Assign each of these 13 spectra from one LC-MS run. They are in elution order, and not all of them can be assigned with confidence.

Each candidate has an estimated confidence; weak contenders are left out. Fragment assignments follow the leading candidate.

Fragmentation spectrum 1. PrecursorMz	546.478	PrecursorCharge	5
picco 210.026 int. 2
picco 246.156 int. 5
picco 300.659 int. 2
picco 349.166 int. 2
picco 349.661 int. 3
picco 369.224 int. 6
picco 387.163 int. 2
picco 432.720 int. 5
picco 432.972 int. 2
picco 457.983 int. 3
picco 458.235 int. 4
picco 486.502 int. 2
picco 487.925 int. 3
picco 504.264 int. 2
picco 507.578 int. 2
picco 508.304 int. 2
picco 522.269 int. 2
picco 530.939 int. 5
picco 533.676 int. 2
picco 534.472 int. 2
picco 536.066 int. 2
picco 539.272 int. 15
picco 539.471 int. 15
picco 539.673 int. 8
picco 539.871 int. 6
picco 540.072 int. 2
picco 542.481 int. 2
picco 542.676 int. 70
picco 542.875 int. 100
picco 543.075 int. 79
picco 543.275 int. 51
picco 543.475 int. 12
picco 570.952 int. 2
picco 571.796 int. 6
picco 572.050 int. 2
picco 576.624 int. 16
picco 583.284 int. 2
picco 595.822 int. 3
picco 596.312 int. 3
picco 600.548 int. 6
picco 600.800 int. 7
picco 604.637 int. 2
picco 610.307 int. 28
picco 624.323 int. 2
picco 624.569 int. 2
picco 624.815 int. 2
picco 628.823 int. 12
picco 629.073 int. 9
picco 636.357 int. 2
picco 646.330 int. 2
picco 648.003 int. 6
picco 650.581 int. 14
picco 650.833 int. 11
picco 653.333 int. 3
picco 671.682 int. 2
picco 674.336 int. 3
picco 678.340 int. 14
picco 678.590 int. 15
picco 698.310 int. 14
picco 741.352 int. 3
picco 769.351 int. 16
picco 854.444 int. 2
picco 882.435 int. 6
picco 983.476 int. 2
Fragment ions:
300.659	b5(2+)
349.166	b6-H2O(2+)
349.661	b6-NH3(2+)
369.224	y3
387.163	int(DRD)
487.925	y12(3+)
508.304	y4-NH3
530.939	y13(3+)
539.272	y9(2+)
542.676	precursor-H2O(5+)
542.875	precursor-NH3(5+)
543.075	precursor-NH3(5+) isotope
543.275	precursor-NH3(5+) 2nd isotope
543.475	precursor-NH3(5+) 3rd isotope
576.624	y14(3+)
583.284	b5-NH3
595.822	y10(2+)
610.307	y15(3+)
636.357	y5-NH3
648.003	y16(3+)
653.333	y11(2+)
671.682	y17(3+)
698.310	b6-NH3
769.351	b7-NH3
882.435	b8-NH3
983.476	b9-NH3
First choice: QSLDRDALTHERDISSSYQRPPR at M+1 (prob. 0.99)
Matched intensity: 71%; Organism: Leishmania tarentolae

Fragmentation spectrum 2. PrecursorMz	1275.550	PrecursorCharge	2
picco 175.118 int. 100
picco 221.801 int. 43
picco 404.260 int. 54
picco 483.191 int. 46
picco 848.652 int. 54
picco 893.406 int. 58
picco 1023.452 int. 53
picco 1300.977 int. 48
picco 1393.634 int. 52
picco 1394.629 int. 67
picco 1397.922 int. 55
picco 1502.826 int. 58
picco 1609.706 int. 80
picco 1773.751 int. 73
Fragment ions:
175.118	y1
404.260	y3
893.406	y7
1393.634	y11
1394.629	y11 isotope
1609.706	y13
First choice: GASATETSAYSESFHEMNEDTKR at M+2 (prob. 0.60)

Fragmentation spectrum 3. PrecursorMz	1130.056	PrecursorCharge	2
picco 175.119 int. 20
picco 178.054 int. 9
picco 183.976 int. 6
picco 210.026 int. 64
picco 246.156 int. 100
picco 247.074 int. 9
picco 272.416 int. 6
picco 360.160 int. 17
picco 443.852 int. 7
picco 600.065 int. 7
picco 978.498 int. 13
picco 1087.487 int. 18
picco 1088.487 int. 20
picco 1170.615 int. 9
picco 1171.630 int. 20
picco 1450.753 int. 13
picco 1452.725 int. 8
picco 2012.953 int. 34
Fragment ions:
175.119	y1
246.156	y2
1087.487	b11
1088.487	b11 isotope
1170.615	y14
1452.725	y18-H2O
2012.953	y23
First choice: LMREEAGAGGDALVAAAAGGAGDAR at M+2 (prob. 0.60)

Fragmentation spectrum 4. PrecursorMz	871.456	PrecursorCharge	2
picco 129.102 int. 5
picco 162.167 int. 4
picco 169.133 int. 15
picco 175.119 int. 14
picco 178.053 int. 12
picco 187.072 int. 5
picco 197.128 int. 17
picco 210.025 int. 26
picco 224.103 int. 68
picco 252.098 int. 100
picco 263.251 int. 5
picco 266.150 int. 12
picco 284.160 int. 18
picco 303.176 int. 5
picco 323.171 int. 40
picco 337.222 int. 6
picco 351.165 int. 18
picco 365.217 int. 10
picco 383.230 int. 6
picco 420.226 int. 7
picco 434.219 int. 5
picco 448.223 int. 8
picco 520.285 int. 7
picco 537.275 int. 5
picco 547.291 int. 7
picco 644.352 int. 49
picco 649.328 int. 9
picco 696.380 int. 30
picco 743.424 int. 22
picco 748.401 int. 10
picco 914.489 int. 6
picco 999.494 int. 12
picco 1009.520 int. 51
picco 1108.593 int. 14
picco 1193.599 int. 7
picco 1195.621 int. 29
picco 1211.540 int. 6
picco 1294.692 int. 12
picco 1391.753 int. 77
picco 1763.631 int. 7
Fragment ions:
169.133	int(PV-CO)
175.119	y1
197.128	int(PV)
224.103	a3
252.098	b3
266.150	int(PVS-H2O)
284.160	int(PVS)
303.176	y2
323.171	a4
351.165	b4
383.230	int(VPVS)
420.226	a5
434.219	y3
448.223	b5
520.285	int(PVSVH)
547.291	b6
644.352	y5
649.328	int(PVSVHE)
696.380	y12(2+)
743.424	y6
999.494	b10
1009.520	y8
1108.593	y9
1195.621	b12
1294.692	y11
1391.753	y12
First choice: N[Ammonia-loss]GPVPVSVHEVPLMQR (prob. 0.70)

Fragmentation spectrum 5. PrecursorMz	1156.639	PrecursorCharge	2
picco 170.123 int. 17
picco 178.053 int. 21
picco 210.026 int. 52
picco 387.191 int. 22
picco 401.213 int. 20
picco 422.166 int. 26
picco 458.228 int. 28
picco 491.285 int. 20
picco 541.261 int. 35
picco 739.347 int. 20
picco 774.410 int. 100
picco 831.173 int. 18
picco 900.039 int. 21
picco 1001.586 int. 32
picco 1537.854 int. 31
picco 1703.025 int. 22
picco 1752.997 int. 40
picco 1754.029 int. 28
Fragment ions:
387.191	b4
458.228	b5
491.285	y5
541.261	b6-H2O
774.410	y7
1001.586	y9
1537.854	b16
1752.997	y17
First choice: ASDLATPGGKVDVVKVPWSVASK at M+1 (prob. 0.90)
Matched intensity: 56%; Organism: Leishmania tarentolae

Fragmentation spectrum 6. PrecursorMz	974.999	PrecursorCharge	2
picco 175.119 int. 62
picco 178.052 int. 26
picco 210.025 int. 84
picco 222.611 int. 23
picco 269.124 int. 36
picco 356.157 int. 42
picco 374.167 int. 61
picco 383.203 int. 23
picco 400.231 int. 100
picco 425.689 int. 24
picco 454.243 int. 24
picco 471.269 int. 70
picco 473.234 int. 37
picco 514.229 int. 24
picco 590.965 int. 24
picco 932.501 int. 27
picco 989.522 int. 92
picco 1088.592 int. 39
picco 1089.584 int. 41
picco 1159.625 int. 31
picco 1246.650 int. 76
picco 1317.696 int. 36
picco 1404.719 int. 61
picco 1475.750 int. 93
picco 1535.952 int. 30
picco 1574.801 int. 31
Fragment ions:
175.119	y1
356.157	b5-H2O
374.167	b5
383.203	y3-NH3
400.231	y3
454.243	y4-NH3
471.269	y4
473.234	b6
932.501	y9
989.522	y10
1088.592	y11
1159.625	y12
1246.650	y13
1317.696	y14
1404.719	y15
1475.750	y16
1574.801	y17
First choice: SSAGAVASASAVGSAFGVAPQR at M+1 (prob. 0.99)
Matched intensity: 74%; Organism: Leishmania tarentolae

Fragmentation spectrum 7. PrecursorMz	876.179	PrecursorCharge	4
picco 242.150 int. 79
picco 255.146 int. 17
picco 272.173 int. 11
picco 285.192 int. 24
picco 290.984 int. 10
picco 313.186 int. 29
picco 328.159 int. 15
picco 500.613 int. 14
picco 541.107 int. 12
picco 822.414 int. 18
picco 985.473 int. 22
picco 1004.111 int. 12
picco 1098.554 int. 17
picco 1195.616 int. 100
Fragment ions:
242.150	b3
255.146	y2-NH3
272.173	y2
285.192	a4
313.186	b4
328.159	int(GAAQ)
822.414	y7
985.473	y8
1098.554	y9
1195.616	y10
First choice: LGAAQMLSSSQHTSIDNLNEAHPLYYAQTSPR at M+1 (prob. 0.60)

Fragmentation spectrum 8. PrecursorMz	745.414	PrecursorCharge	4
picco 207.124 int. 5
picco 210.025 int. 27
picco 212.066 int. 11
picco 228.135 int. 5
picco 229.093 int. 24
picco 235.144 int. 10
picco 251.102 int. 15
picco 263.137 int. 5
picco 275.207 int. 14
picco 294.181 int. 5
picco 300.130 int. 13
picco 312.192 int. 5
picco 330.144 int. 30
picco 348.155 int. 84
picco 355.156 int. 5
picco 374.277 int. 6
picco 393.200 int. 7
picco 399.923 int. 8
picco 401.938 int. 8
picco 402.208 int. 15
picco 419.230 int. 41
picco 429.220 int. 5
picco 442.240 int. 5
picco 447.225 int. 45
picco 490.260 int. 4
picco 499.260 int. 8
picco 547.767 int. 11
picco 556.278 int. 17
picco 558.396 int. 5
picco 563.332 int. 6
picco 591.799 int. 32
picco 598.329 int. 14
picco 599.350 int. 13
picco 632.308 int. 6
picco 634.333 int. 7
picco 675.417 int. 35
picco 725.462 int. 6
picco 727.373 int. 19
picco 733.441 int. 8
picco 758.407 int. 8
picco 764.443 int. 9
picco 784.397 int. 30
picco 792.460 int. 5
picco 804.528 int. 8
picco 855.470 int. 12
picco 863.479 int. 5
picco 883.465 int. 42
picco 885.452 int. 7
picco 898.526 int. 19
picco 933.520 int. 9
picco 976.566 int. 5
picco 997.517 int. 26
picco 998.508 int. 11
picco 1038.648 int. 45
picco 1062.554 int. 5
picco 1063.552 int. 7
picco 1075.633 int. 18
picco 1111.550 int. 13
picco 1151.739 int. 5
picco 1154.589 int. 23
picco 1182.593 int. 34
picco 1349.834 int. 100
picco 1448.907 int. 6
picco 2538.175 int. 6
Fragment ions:
229.093	int(NN)
235.144	int(YV-CO)
251.102	int(SY)
263.137	int(YV)
275.207	y2
294.181	int(PTL-H2O)
300.130	int(NNA)
312.192	int(PTL)
330.144	int(PSY-H2O)
348.155	int(PSY)
374.277	y3
402.208	b4
442.240	b9(2+)
447.225	int(PSYV)
490.260	b10-H2O(2+)
499.260	b5
547.767	b11-NH3(2+)
556.278	b11(2+)
558.396	y5
591.799	b12(2+)
598.329	b6
599.350	y16(3+)
675.417	y12(2+)
727.373	b7
784.397	b8
804.528	y7
855.470	a9
883.465	b9
898.526	y16(2+)
997.517	b10
1038.648	y9
1111.550	b11
1151.739	y10
1154.589	a12
1182.593	b12
1349.834	y12
1448.907	y13
First choice: SSARPVEGVNNAPSYVPTLPHFVALVKK at M+1 (prob. 0.99)
Matched intensity: 76%; Organism: Leishmania tarentolae

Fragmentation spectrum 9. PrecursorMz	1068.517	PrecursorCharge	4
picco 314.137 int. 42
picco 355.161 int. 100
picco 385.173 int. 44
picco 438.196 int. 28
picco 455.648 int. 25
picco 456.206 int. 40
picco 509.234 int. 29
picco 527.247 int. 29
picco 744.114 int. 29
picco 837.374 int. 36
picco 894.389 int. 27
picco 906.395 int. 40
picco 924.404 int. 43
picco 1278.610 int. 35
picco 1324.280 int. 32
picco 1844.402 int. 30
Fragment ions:
314.137	b3
355.161	int(PEQ)
385.173	b4
438.196	b5-H2O
456.206	b5
509.234	b6-H2O
527.247	b6
837.374	b8
906.395	b9-H2O
924.404	b9
First choice: TPDAAAYFSPEQYTATNNWPNYWQHPTEKHVVPRPR at M+2 (prob. 0.55)

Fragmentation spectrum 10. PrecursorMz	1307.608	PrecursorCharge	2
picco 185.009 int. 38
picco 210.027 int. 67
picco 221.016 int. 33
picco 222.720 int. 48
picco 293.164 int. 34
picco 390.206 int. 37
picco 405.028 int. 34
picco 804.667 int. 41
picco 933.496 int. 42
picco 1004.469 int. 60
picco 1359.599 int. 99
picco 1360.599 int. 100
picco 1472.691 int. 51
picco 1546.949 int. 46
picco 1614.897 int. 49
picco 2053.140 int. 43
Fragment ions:
390.206	y3
1004.469	y9
1359.599	y12
1360.599	y12 isotope
1472.691	y13
First choice: VLEAVEEAGNELPEEGWGAQDSQR at M+1 (prob. 0.60)

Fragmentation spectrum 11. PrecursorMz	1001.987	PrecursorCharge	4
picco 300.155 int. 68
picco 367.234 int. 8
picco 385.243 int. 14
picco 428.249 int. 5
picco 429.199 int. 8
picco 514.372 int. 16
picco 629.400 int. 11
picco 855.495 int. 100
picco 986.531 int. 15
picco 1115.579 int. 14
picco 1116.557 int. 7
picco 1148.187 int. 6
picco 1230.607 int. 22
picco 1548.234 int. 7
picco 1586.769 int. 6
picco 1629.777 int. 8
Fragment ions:
300.155	b3
428.249	y7(2+)
429.199	int(DAIE)
514.372	y4
629.400	y5
855.495	y7
986.531	y8
1115.579	y9
1230.607	y10
First choice: IDAIEENDHLQHTESERLKDWNVDEMPEDLLLR at M+2 (prob. 0.85)
Matched intensity: 82%; Organism: Leishmania tarentolae

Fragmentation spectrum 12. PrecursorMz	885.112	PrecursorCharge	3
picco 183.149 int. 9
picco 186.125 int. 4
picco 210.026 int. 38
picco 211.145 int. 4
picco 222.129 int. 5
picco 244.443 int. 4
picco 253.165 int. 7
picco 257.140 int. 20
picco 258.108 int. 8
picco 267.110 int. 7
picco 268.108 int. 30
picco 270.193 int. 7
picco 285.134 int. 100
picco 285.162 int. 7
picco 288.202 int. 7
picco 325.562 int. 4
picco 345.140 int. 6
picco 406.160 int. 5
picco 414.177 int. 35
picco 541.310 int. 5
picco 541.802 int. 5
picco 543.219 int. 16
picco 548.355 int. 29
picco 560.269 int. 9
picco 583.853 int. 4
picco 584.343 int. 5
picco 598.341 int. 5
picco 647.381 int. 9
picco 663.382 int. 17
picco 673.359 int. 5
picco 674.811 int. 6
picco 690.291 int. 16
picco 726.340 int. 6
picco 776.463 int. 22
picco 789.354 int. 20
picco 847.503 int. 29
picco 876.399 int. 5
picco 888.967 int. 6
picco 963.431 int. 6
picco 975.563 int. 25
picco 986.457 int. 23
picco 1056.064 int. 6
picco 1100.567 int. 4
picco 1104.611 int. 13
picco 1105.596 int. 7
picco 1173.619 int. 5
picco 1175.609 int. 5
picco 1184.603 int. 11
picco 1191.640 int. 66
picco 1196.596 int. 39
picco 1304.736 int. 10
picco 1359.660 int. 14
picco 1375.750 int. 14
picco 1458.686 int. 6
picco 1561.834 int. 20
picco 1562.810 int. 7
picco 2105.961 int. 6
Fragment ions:
186.125	int(KG)
257.140	a2
258.108	int(EQ)
267.110	int(HE)
270.193	y2-H2O
285.134	b2
288.202	y2
345.140	int(SEQ)
406.160	int(EEF)
414.177	b3
543.219	b4
548.355	y4
663.382	y5
674.811	b12(2+)
690.291	b5
776.463	y6
789.354	b6
847.503	y7
876.399	b7
888.967	y16(2+)
963.431	b8
975.563	y8
986.457	b18-H2O(2+)
1104.611	y9
1173.619	y10-H2O
1175.609	y21-H2O(2+)
1184.603	y21(2+)
1191.640	y10
1304.736	y11
1375.750	y12
1561.834	y14
First choice: FHEEFVSSKGEAISEQALDFILR at M+1 (prob. 0.99)
Matched intensity: 69%; Organism: Leishmania tarentolae

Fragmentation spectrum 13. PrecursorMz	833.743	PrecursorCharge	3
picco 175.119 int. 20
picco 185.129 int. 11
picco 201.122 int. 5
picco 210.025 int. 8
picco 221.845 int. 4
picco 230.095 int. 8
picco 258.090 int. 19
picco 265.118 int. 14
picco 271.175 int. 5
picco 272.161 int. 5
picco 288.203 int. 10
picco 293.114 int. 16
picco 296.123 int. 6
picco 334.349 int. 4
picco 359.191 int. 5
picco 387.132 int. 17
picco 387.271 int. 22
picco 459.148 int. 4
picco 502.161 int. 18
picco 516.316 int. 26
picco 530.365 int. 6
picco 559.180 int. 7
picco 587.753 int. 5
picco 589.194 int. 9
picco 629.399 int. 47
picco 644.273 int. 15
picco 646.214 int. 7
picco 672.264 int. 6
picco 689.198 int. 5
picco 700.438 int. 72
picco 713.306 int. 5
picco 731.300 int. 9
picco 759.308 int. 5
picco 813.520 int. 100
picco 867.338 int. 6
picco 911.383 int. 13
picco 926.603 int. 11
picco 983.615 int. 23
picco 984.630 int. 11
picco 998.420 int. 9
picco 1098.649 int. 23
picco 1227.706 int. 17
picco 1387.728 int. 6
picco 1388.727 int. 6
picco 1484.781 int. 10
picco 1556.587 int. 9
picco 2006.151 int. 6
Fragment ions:
175.119	y1
185.129	int(AL)
201.122	int(LS)
230.095	int(PC[Carbamidomethyl]-CO)
258.090	int(PC[Carbamidomethyl])
265.118	a2
271.175	y2-NH3
272.161	int(SAL)
288.203	y2
293.114	b2
359.191	int(SALS)
387.132	int(PC[Carbamidomethyl]E)
387.271	y3
502.161	int(PC[Carbamidomethyl]ED)
516.316	y4
559.180	int(PC[Carbamidomethyl]EDG)
629.399	y5
672.264	int(PC[Carbamidomethyl]EDGI)
700.438	y6
813.520	y7
926.603	y8
983.615	y9
1098.649	y10
1227.706	y11
1387.728	y12
1388.727	y12 isotope
1484.781	y13
First choice: YETDM[Oxidation]SALSPC[Carbamidomethyl]EDGILALEVLR at M+1 (prob. 0.90)
Matched intensity: 78%; Organism: Leishmania tarentolae

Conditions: The study's record names Leishmania tarentolae and Trypanosoma cruzi cruzi. Enzyme used for proteolysis: trypsin. Instrument = Q Exactive; fragmentation = HCD.